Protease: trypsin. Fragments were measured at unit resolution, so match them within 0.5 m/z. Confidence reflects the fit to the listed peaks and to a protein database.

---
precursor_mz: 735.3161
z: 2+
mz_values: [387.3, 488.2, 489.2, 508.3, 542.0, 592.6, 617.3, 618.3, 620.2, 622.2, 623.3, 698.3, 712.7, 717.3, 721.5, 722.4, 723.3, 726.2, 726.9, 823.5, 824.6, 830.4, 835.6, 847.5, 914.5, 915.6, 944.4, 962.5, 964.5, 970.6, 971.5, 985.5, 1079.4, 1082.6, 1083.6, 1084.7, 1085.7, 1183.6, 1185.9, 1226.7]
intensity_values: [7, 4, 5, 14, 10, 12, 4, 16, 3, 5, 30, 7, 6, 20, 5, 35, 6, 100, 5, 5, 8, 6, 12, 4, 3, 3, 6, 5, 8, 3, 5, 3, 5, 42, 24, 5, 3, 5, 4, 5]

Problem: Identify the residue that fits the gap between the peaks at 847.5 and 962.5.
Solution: For a gap of 115.0, the match is aspartate (D), with residue mass 115.0.

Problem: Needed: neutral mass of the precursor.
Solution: The neutral mass is 1468.618 Da, from (m/z − 1.00728) × 2.

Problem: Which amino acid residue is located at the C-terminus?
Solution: Residue: arginine (R).

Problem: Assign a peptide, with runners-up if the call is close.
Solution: QDFDEIVDYC[Carbamidomethyl]R[Label:13C(6)15N(4)] [0.99]

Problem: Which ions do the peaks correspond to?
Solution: 488.2: b4-18 | 489.2: b4-17 | 508.3: y3 | 617.3: b5-18 | 618.3: b5-17 | 623.3: y4 | 722.4: y5 | 723.3: y5 isotope | 726.2: prec-18^2+ | 830.4: b7-17 | 835.6: y6 | 847.5: b7 | 944.4: b8-18 | 962.5: b8 | 964.5: y7 | 1079.4: y8 | 1226.7: y9

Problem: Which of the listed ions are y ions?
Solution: y3, y4, y5, y6, y7, y8 and y9.

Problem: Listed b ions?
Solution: b7 and b8.